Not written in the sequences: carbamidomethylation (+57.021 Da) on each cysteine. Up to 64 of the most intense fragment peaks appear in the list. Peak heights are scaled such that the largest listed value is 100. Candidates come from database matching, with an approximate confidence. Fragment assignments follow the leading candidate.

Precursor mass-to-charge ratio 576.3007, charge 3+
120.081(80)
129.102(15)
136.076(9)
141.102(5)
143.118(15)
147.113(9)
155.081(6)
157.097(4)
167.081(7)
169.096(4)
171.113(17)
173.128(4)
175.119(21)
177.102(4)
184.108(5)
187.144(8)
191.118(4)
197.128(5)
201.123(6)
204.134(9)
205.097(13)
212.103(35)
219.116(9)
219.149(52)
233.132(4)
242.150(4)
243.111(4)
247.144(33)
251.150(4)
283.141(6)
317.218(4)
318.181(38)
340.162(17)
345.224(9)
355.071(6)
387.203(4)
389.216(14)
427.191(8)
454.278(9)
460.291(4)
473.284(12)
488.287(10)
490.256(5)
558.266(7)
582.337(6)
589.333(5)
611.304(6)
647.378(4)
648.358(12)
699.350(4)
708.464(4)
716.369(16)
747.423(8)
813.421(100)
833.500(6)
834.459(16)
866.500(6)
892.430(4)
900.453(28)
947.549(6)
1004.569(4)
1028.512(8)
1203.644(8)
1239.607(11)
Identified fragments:
| m/z | ion |
|---|---|
| 175.119 | y1 +R |
| 345.224 | y3 +GL |
| 473.284 | y4 +Q |
| 716.369 | y6 +NE |
| 813.421 | y7 +P |
| 900.453 | y8 +S |
| 1028.512 | y9 +Q |
| 1239.607 | y11 +PN |
| 247.144 | b2 +VF |
| 318.181 | b3 +A |
| 488.287 | b5 +VA |
| 611.304 | y11-H2O++ |
| 219.149 | a2 |
| 460.291 | a5 |
| 141.102 | internal AP-CO |
| 143.118 | internal AV-CO |
| 169.096 | internal AP |
| 171.113 | internal AV |
| 184.108 | internal PN-CO |
| 212.103 | internal PN |
| 242.150 | internal AVA |
| 243.111 | internal NQ |
| 283.141 | internal APN |
| 340.162 | internal PNQ |
| 389.216 | internal FAVA |
| 427.191 | internal PNQS |
| 120.081 | imm(F) |
Leading candidate: VFAVAPNQSPNEQGLR 99%
Intensity explained: 69% | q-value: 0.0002 | From protein: Collagen alpha-2(VI) chain (COL6A2, A0A8C0T5Q7) | Protein positions: 195-210

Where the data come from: Sample from Canis lupus familiaris. The sample: strain: adipose-derived mesenchymal stem cells; material: secretome (conditioned culture medium); health: healthy donor; medium: serum-free DMEM low glucose, 48 h; extract: TCA/deoxycholate protein precipitation, trypsin digest. Enzyme used for proteolysis: trypsin. These spectra were measured on Q Exactive Plus.